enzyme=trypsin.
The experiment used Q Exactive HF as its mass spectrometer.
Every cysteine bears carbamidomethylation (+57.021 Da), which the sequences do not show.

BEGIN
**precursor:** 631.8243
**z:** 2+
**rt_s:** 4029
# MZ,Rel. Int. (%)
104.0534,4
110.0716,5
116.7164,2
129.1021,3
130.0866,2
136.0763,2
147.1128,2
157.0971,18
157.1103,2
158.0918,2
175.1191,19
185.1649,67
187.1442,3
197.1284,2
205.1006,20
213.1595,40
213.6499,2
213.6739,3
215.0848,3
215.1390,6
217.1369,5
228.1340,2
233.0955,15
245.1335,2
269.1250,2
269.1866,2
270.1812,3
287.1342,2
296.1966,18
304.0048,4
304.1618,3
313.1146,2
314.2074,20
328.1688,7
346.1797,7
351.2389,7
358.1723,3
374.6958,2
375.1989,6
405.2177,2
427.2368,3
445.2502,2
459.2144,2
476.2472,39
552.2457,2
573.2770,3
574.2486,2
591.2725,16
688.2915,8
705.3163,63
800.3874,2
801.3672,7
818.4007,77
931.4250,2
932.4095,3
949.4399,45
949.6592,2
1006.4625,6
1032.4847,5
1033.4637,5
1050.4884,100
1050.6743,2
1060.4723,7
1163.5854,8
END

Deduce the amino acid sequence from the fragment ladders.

The precursor is at m/z 631.8243, its charge is 2+, and its neutral mass is 1261.634 Da.

y ions in order from the C-terminus, measured from water plus a proton (19.018):
y1 175.1191: +156.1013 = R
y2 304.1618: +129.0427 = E
y3 375.1989: +71.0371 = A
y4 476.2472: +101.0483 = T
y5 591.2725: +115.0253 = D
y6 705.3163: +114.0438 = N
y7 818.4007: +113.0844 = L/I
y8 949.4399: +131.0392 = M
y9 1050.4884: +101.0485 = T
Whole peptide (MH+) minus the last y ion: 212.15 = a mass that would fit L/I + V

b series | from N-terminus | start H+ (1.007):
b2 213.1595: +212.1522 = a mass that would fit L/I + V
b3 314.2074: +101.0479 = T
b4 445.2502: +131.0428 = M

Result: [212.1522 Da]TMLNDTAER, incomplete where a mass is shown. Read L as L or I.

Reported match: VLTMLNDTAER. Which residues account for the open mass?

The gap of 212.1522 is VL, calculated 212.152.
The peptide's calculated mass is 1261.634 Da.

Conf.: secure, 99%
Fragment annotation: y1 +R 175.1191, y2 +E 304.1618, y3 +A 375.1989, y4 +T 476.2472, y5 +D 591.2725, y6 +N 705.3163, y7 +L 818.4007, y8 +M 949.4399, y9 +T 1050.4884, b2 +VL 213.1595, b3 +T 314.2074, b4 +M 445.2502, y1-18 157.1103, y1-17 158.0918, y2-17 287.1342, y3-17 358.1723, y5-17 574.2486, y6-17 688.2915, y7-18 800.3874, y7-17 801.3672, y8-18 931.4250, y8-17 932.4095, y9-18 1032.4847, y9-17 1033.4637, b3-18 296.1966, b4-18 427.2368, a2 185.1649, int. LT-28 187.1442, int. LT-18 197.1284, int. TM-28 205.1006, int. TM-18 215.0848, int. LT 215.1390, int. ML-28 217.1369, int. LN 228.1340, int. TM 233.0955, int. ML 245.1335, int. LTM-18 328.1688, int. LTM 346.1797, imm M 104.0534